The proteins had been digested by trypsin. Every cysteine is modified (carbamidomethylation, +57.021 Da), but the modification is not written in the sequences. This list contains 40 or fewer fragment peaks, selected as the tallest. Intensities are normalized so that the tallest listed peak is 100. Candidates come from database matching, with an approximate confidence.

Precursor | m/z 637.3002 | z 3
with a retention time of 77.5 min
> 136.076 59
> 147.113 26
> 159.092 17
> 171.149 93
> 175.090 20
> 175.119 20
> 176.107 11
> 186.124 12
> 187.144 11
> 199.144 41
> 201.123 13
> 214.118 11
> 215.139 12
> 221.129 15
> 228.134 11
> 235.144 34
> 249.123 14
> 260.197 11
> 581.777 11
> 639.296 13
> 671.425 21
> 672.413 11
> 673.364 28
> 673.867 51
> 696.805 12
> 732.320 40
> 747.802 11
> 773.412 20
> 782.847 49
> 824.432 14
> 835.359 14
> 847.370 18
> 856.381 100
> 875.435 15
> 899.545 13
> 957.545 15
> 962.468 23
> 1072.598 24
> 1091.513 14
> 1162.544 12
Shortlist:
- VVFTADDAEAW(+15.99)AERGEK (very low, 35%)
Matched peaks: 147.113 is y1; 159.092 is imm(W); 171.149 is a2; 199.144 is b2; 221.129 is FT-28 internal; 249.123 is FT internal; 581.777 is y10^2; 639.296 is y11^2; 696.805 is y12^2; 732.320 is y13^2; 782.847 is y14^2; 847.370 is y15-18^2; 856.381 is y15^2; 962.468 is y8; 1091.513 is y9; 1162.544 is y10